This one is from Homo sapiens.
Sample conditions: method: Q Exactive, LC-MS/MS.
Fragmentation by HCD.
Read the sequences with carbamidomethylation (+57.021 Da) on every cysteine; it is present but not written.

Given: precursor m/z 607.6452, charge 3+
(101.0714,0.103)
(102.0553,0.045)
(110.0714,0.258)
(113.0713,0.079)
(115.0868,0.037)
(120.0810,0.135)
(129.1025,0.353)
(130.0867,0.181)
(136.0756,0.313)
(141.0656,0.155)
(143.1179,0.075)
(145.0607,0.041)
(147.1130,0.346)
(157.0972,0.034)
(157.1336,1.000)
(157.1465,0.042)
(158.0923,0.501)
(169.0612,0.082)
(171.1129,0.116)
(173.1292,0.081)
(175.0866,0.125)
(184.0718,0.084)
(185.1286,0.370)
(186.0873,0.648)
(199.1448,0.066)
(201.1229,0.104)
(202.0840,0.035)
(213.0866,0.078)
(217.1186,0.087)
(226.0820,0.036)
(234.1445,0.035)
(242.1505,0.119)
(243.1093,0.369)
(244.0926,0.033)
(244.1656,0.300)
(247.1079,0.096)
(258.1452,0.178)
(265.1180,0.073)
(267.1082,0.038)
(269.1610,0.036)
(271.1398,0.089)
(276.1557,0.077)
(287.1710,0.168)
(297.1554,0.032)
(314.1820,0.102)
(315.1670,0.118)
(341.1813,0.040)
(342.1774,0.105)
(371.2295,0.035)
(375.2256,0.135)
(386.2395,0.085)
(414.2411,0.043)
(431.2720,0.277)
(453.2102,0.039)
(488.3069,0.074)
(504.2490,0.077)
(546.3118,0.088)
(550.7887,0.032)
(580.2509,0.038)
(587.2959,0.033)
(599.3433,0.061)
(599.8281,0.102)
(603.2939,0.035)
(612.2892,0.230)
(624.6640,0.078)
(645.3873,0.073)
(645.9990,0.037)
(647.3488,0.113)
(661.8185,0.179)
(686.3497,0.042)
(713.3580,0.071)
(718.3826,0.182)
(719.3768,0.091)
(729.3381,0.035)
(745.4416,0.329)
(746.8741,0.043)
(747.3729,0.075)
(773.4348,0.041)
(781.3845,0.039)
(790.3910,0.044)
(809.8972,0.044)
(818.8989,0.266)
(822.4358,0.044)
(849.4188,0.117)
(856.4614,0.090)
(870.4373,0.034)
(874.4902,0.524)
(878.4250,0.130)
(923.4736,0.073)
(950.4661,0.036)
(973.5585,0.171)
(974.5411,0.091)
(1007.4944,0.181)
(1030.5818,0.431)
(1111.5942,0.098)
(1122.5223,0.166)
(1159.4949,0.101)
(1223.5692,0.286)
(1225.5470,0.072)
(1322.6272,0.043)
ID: ALGSGLVTDGTMATDQRK
P(correct): 0.99
Molecular formula: C74H129N23O28S
Taxon: Homo sapiens
Order not shown by the fragments: A1-L2, G5-L6, T14-D15, Q16-R17
Peaks accounted for: 101.0714 [imm Q]; 129.1025 [y1-18]; 130.0867 [y1-17]; 147.1130 [y1]; 157.1336 [a2]; 184.0718 [internal GSG-18]; 185.1286 [b2]; 202.0840 [internal GSG]; 242.1505 [b3]; 258.1452 [internal LGS]; 315.1670 [y5-18^2]; 371.2295 [internal GLVT]; 414.2411 [y3-17]; 431.2720 [y3]; 504.2490 [y9^2]; 612.2892 [y11^2]; 647.3488 [y5]; 661.8185 [y12^2]; 718.3826 [y6]; 746.8741 [y14^2]; 747.3729 [y14^2 isotope]; 781.3845 [y15-18^2]; 790.3910 [y15^2]; 809.8972 [y16-18^2]; 818.8989 [y16^2]; 849.4188 [y7]; 950.4661 [y8]; 1007.4944 [y9]; 1122.5223 [y10]; 1223.5692 [y11]; 1322.6272 [y12]